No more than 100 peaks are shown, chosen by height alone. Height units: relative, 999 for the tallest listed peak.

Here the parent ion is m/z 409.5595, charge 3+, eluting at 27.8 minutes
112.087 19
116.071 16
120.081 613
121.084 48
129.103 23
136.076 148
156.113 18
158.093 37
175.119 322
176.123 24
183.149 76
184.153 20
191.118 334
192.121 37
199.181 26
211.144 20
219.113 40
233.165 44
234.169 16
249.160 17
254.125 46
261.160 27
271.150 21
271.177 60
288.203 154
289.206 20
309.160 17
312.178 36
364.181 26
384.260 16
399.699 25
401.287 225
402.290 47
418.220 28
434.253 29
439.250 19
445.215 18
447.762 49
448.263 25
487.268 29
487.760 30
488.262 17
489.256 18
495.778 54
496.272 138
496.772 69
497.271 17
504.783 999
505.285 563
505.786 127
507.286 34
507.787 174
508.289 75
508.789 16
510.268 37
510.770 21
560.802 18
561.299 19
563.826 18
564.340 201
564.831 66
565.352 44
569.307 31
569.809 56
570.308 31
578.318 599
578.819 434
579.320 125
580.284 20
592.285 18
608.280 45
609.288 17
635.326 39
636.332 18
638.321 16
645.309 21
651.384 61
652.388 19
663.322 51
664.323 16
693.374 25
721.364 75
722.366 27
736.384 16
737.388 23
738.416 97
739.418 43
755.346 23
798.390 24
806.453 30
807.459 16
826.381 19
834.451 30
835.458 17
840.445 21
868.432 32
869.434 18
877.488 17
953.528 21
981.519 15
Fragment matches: y1 +R 175.119, y2 +I 288.203, y3 +L 401.287, y5 +SY 651.384, y6 +S 738.416, y7++ +R 447.762, y8++ +N 504.783, y9++ +F 578.318, b2 +AF 219.113, b4 +NR 489.256, b6 +SS 663.322, b7 +Y 826.381, y1-NH3 158.093, y2-NH3 271.177, y3-NH3 384.260, y7-NH3 877.488, y7-NH3++ 439.250, y8-H2O++ 495.778, y8-NH3++ 496.272, y9-H2O++ 569.307, y9-NH3++ 569.809, b6-H2O 645.309, a2 191.118, a6 635.326, a7 798.390, int. NR 271.150, int. FNR 418.220, int. NRSS 445.215, immonium R-NH3 112.087, immonium F 120.081, immonium Y 136.076, immonium F isotope 121.084, y1 isotope 176.123, a2 isotope 192.121, y2 isotope 289.206, y3 isotope 402.290, y7++ isotope 448.263, y8-NH3++ isotope 496.772, y8-NH3++ 2nd isotope 497.271, y8++ isotope 505.285, y8++ 2nd isotope 505.786, y9-NH3++ isotope 570.308, y9++ isotope 578.819, y9++ 2nd isotope 579.320, a6 isotope 636.332, y5 isotope 652.388, b6 isotope 664.323, y6 isotope 739.418
Sequence: AFNRSSYLIR, 0.99
Elemental formula: C55H87N17O15
Calculated monoisotopic mass: 1225.6568 Da
Backbone bonds with an ion: 9 of 9

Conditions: Sample conditions: run type: standard. The method of fragmentation was HCD. Sample: chemically synthesised peptides.